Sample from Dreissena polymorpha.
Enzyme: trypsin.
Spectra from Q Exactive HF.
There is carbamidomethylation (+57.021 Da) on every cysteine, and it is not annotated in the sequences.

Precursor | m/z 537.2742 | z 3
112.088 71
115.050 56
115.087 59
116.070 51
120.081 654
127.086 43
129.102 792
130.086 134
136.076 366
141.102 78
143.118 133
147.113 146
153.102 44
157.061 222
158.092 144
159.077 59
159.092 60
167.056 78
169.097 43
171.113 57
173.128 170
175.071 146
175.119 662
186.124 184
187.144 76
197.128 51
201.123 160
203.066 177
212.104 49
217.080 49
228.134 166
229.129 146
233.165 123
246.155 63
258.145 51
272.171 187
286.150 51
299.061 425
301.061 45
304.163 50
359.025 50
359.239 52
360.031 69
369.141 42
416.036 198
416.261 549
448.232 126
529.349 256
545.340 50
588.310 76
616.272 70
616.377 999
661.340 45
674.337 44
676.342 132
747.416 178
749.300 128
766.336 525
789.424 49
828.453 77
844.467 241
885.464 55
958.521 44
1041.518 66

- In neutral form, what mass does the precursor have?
  Computed: 1608.801 Da. Method: (m/z − 1.00728) × 3.

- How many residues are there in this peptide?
  Its length is 15 residues.

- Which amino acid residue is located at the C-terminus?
  R = arginine.

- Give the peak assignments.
    175.119 y1 +R
  246.155 y2 +A
  359.239 y3 +I
  416.261 y4 +G
  529.349 y5 +L
  616.377 y6 +S
  747.416 y7 +M
  844.467 y8 +P
  958.521 y9 +N
  203.066 b2 +SD
  766.336 b7
  158.092 y1-NH3
  229.129 y2-NH3
  175.071 a2
  143.118 int LG-CO
  159.077 int TG
  171.113 int LG
  173.128 int SL-CO
  186.124 int GK
  201.123 int SL
  212.104 int NP
  217.080 int DT
  258.145 int SLG
  112.088 immonium R-NH3
  136.076 immonium Y

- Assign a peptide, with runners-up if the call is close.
  SDTGKYNPMSLGIAR
Posterior probability: 99%

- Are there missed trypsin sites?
  Uncut after K5; total 1.

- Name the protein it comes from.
  Uncharacterized protein (DPMN_097163, A0A9D4LA25), residues 367 to 381.

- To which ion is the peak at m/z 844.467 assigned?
  Peak at m/z 844.467, assigned y8: the last 8 residues (PMSLGIAR), charge 1+.

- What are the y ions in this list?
  y1, y2, y3, y4, y5, y6, y7, y8 and y9.